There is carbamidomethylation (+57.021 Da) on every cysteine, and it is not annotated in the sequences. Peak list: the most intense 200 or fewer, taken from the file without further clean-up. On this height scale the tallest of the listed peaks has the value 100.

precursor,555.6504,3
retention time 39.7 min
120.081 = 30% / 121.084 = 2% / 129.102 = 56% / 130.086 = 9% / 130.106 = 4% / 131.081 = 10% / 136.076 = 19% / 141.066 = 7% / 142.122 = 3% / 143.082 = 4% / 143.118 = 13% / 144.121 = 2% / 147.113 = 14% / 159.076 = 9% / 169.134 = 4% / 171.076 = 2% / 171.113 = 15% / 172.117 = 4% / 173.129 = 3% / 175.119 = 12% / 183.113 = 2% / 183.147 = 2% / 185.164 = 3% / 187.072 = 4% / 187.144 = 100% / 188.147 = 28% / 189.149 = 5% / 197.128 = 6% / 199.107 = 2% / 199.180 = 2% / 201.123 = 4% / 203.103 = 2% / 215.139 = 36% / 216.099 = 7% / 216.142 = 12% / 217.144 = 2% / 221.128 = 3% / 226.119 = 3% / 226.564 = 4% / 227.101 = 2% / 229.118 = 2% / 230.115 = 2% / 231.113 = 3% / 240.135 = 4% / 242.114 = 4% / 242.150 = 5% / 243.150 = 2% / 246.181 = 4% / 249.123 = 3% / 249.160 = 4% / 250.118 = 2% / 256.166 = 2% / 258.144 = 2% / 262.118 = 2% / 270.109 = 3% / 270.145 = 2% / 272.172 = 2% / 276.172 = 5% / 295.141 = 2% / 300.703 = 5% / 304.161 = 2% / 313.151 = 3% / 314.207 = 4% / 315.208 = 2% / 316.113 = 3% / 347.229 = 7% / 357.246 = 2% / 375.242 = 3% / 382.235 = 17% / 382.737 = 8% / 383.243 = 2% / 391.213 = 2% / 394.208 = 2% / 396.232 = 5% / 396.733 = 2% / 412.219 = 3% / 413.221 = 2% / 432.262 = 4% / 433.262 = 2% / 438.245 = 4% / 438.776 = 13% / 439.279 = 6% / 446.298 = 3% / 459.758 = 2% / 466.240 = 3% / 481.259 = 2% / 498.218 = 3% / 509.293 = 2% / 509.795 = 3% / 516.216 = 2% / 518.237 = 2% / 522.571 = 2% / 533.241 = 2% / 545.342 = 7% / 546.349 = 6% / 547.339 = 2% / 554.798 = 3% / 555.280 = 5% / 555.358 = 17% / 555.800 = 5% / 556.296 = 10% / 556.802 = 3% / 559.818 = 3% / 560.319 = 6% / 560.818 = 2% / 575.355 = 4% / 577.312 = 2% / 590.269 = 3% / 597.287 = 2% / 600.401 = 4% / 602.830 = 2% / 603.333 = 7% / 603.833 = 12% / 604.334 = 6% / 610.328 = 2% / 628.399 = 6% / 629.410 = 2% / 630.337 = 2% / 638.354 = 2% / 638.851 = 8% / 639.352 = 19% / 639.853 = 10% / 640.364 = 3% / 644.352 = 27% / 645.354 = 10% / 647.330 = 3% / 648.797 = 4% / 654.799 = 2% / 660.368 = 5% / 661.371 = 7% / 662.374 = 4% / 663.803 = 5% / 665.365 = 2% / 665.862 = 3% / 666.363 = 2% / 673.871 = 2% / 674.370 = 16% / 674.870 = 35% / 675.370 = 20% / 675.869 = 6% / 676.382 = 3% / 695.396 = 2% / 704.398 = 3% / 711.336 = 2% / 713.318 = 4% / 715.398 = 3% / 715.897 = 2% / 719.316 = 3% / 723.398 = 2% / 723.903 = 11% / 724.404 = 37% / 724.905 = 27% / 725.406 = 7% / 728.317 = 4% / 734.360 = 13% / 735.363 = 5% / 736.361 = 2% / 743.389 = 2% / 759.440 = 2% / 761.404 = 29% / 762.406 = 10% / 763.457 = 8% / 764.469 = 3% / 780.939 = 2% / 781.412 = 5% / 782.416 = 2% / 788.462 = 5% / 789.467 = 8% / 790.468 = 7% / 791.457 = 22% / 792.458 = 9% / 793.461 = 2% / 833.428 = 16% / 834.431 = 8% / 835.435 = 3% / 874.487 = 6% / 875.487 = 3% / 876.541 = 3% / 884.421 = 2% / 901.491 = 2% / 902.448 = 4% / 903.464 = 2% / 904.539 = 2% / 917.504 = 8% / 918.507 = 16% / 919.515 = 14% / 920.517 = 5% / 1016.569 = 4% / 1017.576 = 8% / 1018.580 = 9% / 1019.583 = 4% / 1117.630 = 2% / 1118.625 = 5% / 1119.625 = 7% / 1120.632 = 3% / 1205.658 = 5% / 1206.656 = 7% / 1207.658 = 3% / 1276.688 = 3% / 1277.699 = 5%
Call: FKRPVYIGEEVTVK (very high)
Mods: none
Elemental formula: C78H125N19O21
Calculated monoisotopic mass: 1663.9297 Da
Precursor error: -0.2 ppm
Bond coverage: 9 of 13
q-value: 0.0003
Neutral mass: 1663.929 Da
Order not shown by the fragments: R3-V5, G8-E10
Fragment annotation: y(1)+ +K 147.11, y(2)+ +V 246.18, y(3)+ +T 347.23, y(4)+ +V 446.30, y(7)+ +GEE 761.40, y(8)+ +I 874.49, y(12)++ 695.40, y(13)++ +K 759.44, b(2)+ +FK 276.17, b(5)+ +RPV 628.40, b(6)+ +Y 791.46, b(6)++ 396.23, b(7)+ +I 904.54, b(10)++ +GEE 610.33, y(1)-H2O+ 129.10, y(1)-NH3+ 130.09, y(4)-NH3++ 215.14, y(7)-H2O+ 743.39, a(5)+ 600.40, a(6)+ 763.46, a(7)+ 876.54, GEE internal 316.11, imm F 120.08, imm Y 136.08, imm F M+1 121.08, y(1)-H2O+ M+1 130.11, b(6)++ M+1 396.73, y(7)+ M+1 762.41, b(6)+ M+1 792.46, b(6)+ M+2 793.46, y(8)+ M+1 875.49

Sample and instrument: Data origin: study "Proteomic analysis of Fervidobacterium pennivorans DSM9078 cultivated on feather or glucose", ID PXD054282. Species of origin: Fervidobacterium pennivorans DSM 9078. Recorded for this sample: strain: DSM 9078; genome: CP003260. Digestion of the proteins employed trypsin. Source instrument: Orbitrap Exploris 480.